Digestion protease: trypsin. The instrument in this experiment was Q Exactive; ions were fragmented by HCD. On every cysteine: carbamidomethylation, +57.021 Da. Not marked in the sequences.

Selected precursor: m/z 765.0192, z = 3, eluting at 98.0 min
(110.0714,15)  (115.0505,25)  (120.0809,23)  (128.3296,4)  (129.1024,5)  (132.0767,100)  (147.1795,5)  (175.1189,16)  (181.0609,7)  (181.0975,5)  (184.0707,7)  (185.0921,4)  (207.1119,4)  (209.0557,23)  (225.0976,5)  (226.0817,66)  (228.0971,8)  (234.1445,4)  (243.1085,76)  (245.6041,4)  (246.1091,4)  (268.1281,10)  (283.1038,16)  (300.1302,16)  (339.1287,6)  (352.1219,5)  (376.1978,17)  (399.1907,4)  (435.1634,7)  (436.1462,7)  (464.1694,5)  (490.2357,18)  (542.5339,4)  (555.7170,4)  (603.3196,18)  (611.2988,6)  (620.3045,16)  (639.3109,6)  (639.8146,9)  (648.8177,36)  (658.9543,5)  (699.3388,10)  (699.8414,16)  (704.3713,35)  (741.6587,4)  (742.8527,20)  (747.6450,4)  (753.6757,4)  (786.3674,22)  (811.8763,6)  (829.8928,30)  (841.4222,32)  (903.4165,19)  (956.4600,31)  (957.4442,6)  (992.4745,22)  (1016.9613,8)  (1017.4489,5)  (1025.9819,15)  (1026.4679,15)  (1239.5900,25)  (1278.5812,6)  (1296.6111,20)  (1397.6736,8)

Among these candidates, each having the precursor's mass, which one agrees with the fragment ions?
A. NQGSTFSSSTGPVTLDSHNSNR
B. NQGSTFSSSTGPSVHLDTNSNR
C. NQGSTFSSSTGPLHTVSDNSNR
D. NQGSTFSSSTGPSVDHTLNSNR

Option D. Matched fragment ions of the b and y series: 16 for A, 17 for B, 16 for C and 20 for D.

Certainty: 99%
Fragment ions: y1 (175.1189), y3 (376.1978), y4 (490.2357), y5 (603.3196), y6 (704.3713), y7 (841.4222), y8 (956.4600), y11 (1239.5900), y11(2+) (620.3045), y12 (1296.6111), y12(2+) (648.8177), y13 (1397.6736), y13(2+) (699.3388), y14(2+) (742.8527), y15(2+) (786.3674), y16(2+) (829.8928), y17(2+) (903.4165), y20(2+) (1025.9819), b2 (243.1085), b3 (300.1302), y11-H2O(2+) (611.2988), y12-H2O(2+) (639.8146), y20-H2O(2+) (1016.9613), y20-NH3(2+) (1017.4489), b2-H2O (225.0976), b2-NH3 (226.0817), b3-NH3 (283.1038), int. PS (185.0921), int. GST-H2O (228.0971), int. GST (246.1091), immonium H (110.0714), immonium F (120.0809), y13(2+) M+1 (699.8414)